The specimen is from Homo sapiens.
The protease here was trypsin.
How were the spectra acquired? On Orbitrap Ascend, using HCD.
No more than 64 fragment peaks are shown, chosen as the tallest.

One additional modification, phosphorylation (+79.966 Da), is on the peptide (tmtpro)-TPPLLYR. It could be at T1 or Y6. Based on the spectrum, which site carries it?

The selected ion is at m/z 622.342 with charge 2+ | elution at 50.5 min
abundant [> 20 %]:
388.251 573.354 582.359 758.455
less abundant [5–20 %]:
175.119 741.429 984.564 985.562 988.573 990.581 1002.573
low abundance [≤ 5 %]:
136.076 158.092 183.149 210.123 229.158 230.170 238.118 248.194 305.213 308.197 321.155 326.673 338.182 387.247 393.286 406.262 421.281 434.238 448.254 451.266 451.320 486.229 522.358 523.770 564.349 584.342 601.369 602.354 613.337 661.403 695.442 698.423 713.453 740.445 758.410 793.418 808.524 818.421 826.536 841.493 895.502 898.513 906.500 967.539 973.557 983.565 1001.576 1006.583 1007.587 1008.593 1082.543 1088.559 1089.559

T1 accounts for y4 at 564.349, y5 at 661.403 and y6 at 758.455, which Y6 cannot do. Result: site T1, (tmtpro)-T(ph)PPLLYR.

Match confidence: near certain
Marked peaks: immonium Y (136.076) | y1-NH3 (158.092) | y1 (175.119) | tag ion (305.213) | PPL internal (308.197) | y2-NH3 (321.155) | y2 (338.182) | PPLL internal (421.281) | y3-NH3 (434.238) | y3 (451.266) | b1 (486.229) | y4 (564.349) | parent-H3PO4++ (573.354) | b3-H3PO4 (582.359) | PPLLY internal (584.342) | parent-H2O++ (613.337) | y5 (661.403) | b4-H3PO4 (695.442) | y6-NH3 (741.429) | y6 (758.455) | b4 (793.418) | b5-H3PO4 (808.524) | b5 (906.500)